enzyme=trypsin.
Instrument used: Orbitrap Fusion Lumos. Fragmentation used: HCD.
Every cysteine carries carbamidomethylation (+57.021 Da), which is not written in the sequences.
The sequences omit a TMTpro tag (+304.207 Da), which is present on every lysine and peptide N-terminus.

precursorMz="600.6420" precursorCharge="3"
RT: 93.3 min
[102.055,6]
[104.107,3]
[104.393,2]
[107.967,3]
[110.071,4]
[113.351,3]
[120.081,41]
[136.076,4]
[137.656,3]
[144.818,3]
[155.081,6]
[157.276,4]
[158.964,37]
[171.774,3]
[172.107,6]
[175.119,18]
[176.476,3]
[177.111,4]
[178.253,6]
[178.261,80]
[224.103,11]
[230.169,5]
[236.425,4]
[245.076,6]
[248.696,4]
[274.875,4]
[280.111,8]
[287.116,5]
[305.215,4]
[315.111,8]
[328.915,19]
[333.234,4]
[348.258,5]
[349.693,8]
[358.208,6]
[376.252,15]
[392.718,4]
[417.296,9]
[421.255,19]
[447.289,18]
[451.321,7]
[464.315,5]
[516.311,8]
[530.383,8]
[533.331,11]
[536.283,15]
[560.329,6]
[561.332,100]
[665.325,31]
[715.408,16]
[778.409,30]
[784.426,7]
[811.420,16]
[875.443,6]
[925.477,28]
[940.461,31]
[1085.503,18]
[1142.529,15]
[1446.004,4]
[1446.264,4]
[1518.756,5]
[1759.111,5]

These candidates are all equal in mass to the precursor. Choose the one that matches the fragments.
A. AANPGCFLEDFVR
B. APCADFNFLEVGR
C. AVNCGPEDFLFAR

AANPGCFLEDFVR, candidate A.

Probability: 0.99
Labelled peaks:
ion	m/z
y1	175.119
y3	421.255
y4	536.283
y5	665.325
y6	778.409
y7	925.477
y8	1085.503
y9	1142.529
b1	376.252
b2	447.289
b3	561.332
b5	715.408
b6	875.443
a1	348.258
a3	533.331
PG internal	155.081
ED internal	245.076
PGC internal	315.111
immonium E	102.055
immonium F	120.081
intact tag	305.215